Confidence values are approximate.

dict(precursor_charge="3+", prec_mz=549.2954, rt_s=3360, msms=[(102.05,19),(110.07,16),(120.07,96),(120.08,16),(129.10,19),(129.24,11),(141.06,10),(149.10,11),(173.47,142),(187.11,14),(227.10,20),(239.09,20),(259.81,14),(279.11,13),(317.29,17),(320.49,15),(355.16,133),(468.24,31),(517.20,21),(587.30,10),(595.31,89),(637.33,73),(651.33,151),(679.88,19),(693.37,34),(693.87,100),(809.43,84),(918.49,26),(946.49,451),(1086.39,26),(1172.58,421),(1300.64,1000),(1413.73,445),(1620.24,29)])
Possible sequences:
1. TYRQLFHPEQLIT (likely, 80%)
2. TYRQIFHPEQLIT (long shot, 15%)
I/L variants: identical fragment masses.
Precursor neutral mass: 1644.864 Da
Annotation for the leading candidate:
m/z 102.05: y1-18
m/z 110.07: imm. H
m/z 120.07: y1
m/z 120.08: imm. F
m/z 227.10: int PE
m/z 355.16: int PEQ
m/z 468.24: int PEQL
m/z 809.43: b6
m/z 918.49: a7
m/z 946.49: b7
m/z 1172.58: b9
m/z 1300.64: b10
m/z 1413.73: b11

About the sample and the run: Derived from Homo sapiens. Recorded for this sample: material: B lymphoblastoid cells (EBV-transformed), HLA-DQ8 immunopurified peptides; extract: anti-HLA-DQ immunoaffinity, acid elution. The peptides went into the measurement without being digested by a protease. Instrument of acquisition: Orbitrap Fusion.